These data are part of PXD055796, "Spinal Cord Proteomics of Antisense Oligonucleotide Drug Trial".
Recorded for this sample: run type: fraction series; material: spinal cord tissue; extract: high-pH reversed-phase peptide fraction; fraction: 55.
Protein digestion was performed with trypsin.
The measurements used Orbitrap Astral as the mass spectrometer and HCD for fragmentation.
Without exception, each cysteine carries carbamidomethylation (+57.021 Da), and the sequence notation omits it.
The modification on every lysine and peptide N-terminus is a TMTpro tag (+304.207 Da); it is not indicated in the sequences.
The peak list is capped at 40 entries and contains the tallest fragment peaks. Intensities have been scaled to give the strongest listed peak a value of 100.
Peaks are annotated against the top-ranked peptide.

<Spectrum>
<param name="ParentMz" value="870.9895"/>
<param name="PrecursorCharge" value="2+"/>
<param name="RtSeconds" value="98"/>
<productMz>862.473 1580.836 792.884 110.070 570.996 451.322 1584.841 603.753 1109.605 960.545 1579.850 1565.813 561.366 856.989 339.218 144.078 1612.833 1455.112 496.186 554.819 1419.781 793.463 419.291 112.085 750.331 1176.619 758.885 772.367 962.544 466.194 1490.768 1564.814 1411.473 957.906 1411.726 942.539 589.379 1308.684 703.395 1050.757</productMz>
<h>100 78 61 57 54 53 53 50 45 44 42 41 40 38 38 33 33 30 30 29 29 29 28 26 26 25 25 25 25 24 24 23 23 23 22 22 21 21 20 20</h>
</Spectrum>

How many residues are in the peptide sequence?
Residues: 9.

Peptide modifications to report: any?
No modifications to list.

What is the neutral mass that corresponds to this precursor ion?
1739.964 Da [(m/z − 1.00728) × 2].

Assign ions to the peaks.
m/z 112.085: immonium R-17
m/z 451.322: y1
m/z 589.379: b2
m/z 862.473: prec-17^2
m/z 942.539: b5-18
m/z 960.545: b5
m/z 1176.619: b7

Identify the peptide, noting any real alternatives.
RQELESENK (very likely)

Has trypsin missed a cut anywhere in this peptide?
1 missed, following R1.

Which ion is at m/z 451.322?
What appears at m/z 451.322 is y1, namely the last residue (K), charge 1+.

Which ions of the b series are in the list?
b2, b5 and b7.